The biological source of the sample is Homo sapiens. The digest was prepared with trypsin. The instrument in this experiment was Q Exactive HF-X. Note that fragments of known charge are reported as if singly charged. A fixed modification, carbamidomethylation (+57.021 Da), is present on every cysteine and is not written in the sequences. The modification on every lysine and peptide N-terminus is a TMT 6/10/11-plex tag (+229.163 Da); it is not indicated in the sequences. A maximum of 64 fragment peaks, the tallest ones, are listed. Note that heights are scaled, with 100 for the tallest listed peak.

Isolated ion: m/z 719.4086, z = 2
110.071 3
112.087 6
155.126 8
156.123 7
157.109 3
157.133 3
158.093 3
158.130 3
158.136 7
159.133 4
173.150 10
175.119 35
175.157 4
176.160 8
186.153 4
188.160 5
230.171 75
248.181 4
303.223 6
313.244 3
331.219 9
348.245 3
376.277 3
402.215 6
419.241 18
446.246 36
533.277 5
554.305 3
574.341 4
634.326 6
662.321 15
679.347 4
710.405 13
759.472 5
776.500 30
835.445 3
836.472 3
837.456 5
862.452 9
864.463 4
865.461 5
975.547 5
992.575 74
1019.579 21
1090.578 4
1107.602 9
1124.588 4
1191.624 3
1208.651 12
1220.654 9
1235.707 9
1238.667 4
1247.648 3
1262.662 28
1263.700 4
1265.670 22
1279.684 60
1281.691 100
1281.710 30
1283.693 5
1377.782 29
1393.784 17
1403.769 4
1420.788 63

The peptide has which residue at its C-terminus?
Arginine [R].

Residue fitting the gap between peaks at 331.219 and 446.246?
With a residue mass of 115.027, aspartate (D) matches the gap of 115.027.

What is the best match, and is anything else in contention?
TDSEKPFR
ID confidence: 0.99
Next best: nothing close

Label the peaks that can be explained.
intact tag: 230.171
y6: 992.575
b2: 446.246
y1: 175.119
y4: 776.500
b5: 1019.579
y3: 419.241
b4: 662.321
parent-18(2+): 710.405
a7: 1235.707
y7: 1107.602
b1: 331.219
a4: 634.326
Imm-R-17: 112.087
a1: 303.223
y3-17: 402.215
y6-17: 975.547
y4-17: 759.472
b3: 533.277
b7: 1263.700
y7-17: 1090.578
internal-SEK: 574.341
y7(2+): 554.305
y1-17: 158.093
y1-18: 157.109

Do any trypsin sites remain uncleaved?
There are none.